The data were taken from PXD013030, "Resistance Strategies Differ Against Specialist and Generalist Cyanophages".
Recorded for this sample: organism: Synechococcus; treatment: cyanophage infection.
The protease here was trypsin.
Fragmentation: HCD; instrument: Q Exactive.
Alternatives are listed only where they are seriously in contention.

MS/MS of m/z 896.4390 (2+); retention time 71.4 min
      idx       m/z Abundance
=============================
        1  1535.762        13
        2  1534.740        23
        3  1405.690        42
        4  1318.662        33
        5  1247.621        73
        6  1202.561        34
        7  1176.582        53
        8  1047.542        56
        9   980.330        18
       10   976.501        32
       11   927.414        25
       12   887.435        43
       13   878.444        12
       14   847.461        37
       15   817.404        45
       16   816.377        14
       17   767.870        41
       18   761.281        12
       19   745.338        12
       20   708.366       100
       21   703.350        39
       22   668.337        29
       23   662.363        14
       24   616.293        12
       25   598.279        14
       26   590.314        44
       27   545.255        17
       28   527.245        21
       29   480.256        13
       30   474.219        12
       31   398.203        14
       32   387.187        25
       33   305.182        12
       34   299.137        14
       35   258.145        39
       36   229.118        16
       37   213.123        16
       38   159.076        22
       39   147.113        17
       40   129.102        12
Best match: SAVESAAEAETRPSTSAK, 99%
Modified residues: none; Elemental formula: C72H122N22O31; Monoisotopic mass: 1790.8646 Da; Precursor error: -0.7 ppm; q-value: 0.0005; Precursor neutral mass: 1790.863 Da
Fragment matches:
1247.621: y12
1047.542: y10
1176.582: y11
817.404: y16(2+)
590.314: y6
887.435: parent-H2O(2+)
1405.690: y14
767.870: y15(2+)
258.145: b3
703.350: y14(2+)
847.461: y8
1202.561: b12
1318.662: y13
976.501: y9
387.187: b4
1534.740: y15
159.076: b2
527.245: b6-H2O
147.113: y1
545.255: b6
229.118: internal VE
598.279: b7-H2O
816.377: b9
305.182: y3
129.102: y1-H2O
745.338: b8
474.219: b5
616.293: b7